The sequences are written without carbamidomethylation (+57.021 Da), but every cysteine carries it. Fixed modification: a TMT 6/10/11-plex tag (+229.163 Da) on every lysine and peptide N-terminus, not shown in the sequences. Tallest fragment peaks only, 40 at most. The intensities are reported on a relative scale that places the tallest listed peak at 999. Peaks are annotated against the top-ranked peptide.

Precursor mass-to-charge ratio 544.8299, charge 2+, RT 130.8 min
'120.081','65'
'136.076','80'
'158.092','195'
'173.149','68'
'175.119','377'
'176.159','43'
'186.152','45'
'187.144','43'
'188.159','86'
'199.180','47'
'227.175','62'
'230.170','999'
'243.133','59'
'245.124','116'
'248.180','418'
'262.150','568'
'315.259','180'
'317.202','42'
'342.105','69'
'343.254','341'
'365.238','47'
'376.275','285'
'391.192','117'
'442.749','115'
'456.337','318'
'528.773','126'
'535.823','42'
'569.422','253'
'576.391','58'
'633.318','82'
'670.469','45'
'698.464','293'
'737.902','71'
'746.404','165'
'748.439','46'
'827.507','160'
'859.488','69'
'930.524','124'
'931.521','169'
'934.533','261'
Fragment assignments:
158.092,y1-NH3
175.119,y1
199.180,internal-LL-CO
227.175,internal-LL
230.170,whole tag
243.133,internal-LE
245.124,y2-NH3
262.150,y2
315.259,a1
343.254,b1
391.192,y3
456.337,b2
535.823,precursor-H2O²⁺
569.422,b3
633.318,y5
670.469,a4
698.464,b4
746.404,y6
827.507,b5
Putative peptide: ILLEESR (possible); alternatively LLLEESR (possible)
I/L variants: identical fragment masses.

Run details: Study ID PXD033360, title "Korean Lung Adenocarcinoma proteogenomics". Sample origin: Homo sapiens. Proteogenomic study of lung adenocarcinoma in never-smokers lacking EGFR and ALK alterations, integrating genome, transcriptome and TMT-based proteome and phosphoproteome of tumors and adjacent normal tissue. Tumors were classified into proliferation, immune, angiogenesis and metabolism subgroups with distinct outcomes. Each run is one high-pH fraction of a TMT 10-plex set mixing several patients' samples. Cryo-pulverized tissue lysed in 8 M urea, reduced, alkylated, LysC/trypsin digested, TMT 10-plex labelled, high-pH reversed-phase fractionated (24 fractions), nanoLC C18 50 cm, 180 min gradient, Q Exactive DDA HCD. Sample details: material: lung tissue; clinical group: never-smoker lung adenocarcinoma without EGFR or ALK alteration; extract: tryptic peptides, high-pH reversed-phase fraction, global proteome; fraction: 20. Digestion of the proteins employed trypsin. Mass spectrometer: Q Exactive. Fragmentation method: HCD.